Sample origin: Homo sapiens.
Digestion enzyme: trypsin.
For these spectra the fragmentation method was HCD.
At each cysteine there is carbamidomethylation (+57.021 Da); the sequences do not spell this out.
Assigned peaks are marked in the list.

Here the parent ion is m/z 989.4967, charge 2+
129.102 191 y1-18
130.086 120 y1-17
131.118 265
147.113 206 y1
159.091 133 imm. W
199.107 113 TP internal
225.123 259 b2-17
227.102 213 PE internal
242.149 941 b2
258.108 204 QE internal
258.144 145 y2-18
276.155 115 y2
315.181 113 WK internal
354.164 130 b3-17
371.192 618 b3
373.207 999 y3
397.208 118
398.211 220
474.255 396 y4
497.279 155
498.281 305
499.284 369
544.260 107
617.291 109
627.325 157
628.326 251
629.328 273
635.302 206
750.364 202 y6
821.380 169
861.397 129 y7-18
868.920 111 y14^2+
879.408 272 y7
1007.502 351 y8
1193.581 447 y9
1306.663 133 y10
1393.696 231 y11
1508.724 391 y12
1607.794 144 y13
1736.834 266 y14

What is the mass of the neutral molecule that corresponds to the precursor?
1976.979 Da, where the mass equals 2 times (m/z − 1.00728).

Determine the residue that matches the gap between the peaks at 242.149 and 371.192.
Subtraction gives 129.043, which matches the residue mass of glutamate (E) (129.043).

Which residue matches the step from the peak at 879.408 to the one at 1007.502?
gap=128.094; residue=lysine (K); residue mass=128.095

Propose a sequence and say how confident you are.
LQEVDSLWKEFETPEK (prob. 99%)

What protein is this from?
Nucleolar protein 58 (NOP58, Q9Y2X3), residues 22 to 37.

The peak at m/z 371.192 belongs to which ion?
That's b3 at m/z 371.192, in other words the first 3 residues (LQE), charge 1+.

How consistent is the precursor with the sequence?
Theoretical m/z = 989.4938, thus error = +2.9 ppm.